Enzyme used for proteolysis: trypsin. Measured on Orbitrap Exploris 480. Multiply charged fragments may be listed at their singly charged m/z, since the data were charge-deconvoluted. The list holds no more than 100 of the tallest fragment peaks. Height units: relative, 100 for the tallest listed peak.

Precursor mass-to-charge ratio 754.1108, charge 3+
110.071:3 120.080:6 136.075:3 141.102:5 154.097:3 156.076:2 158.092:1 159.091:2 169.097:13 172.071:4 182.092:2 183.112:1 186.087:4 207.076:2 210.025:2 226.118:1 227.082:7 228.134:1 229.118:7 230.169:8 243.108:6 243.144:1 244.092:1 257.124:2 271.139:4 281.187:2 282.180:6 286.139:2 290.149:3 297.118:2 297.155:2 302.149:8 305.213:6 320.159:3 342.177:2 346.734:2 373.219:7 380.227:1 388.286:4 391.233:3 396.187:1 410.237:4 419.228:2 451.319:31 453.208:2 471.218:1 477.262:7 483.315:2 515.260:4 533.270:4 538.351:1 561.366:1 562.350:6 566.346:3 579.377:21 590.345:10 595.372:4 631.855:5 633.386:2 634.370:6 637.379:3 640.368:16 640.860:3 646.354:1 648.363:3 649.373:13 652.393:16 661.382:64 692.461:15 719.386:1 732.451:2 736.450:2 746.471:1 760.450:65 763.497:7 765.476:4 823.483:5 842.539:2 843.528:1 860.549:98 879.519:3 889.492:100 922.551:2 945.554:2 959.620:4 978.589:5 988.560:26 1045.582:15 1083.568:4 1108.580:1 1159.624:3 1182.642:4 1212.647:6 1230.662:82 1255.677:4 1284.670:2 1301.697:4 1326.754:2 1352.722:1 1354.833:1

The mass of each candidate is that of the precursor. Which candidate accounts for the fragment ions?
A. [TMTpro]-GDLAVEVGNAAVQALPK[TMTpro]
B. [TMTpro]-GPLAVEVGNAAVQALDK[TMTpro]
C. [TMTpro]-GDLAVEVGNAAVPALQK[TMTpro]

Answer: C
Matches among the b and y ions: 13 for A, 2 for B and 17 for C.

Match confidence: very high, 99%
Identified fragments: {"int PA-28": 141.102, "int NA-28": 158.092, "int PA": 169.097, "int GN": 172.071, "int NA": 186.087, "int DL": 229.118, "int GNA": 243.108, "int NAA": 257.124, "int VGN": 271.139, "int PAL": 282.180, "int EVG": 286.139, "whole tag": 305.213, "int VGNA": 342.177, "y3^2": 346.734, "int PALQ": 410.237, "y1": 451.319, "b2": 477.262, "y2-18": 561.366, "a3": 562.350, "y2": 579.377, "b3": 590.345, "a4": 633.386, "b4": 661.382, "y3": 692.461, "a5": 732.451, "y4-17": 746.471, "b5": 760.450, "y4": 763.497, "y5-17": 843.528, "y5": 860.549, "b6": 889.492, "y6": 959.620, "b7": 988.560, "b8": 1045.582, "b9": 1159.624, "b10-18": 1212.647, "b10": 1230.662, "b11-17": 1284.670, "b11": 1301.697}